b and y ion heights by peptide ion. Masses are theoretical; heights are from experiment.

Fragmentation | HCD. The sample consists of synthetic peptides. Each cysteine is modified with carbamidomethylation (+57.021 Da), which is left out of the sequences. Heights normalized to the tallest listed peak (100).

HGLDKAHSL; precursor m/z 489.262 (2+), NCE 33
110.071 100 H immonium
132.102 4 y(1)
195.088 33 b(2)
219.134 10 y(2)
308.172 7 b(3)
356.193 19 y(3)
380.198 41 b(7)++
423.199 13 b(4)
423.714 24 b(8)++
622.331 18 b(6)
670.352 9 y(6)
783.436 7 y(7)
840.457 27 y(8)

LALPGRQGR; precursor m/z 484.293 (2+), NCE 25
175.119 18 y(1)
185.128 53 b(2)
232.140 4 y(2)
298.213 24 b(3)
335.691 100 y(6)++
360.199 10 y(3)
392.233 53 y(7)++
397.238 7 b(8)++
427.751 22 y(8)++
573.322 4 y(5)
608.388 6 b(6)
670.374 57 y(6)
783.458 7 y(7)
793.468 20 b(8)

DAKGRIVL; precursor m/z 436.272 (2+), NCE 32
132.102 22 y(1)
187.071 6 b(2)
231.170 4 y(2)
264.648 10 b(5)++
321.190 4 b(6)++
343.240 26 y(6)++
370.724 7 b(7)++
378.758 25 y(7)++
500.355 2 y(4)
528.289 12 b(5)
557.377 100 y(5)
641.373 7 b(6)
685.472 43 y(6)
740.441 4 b(7)
756.509 3 y(7)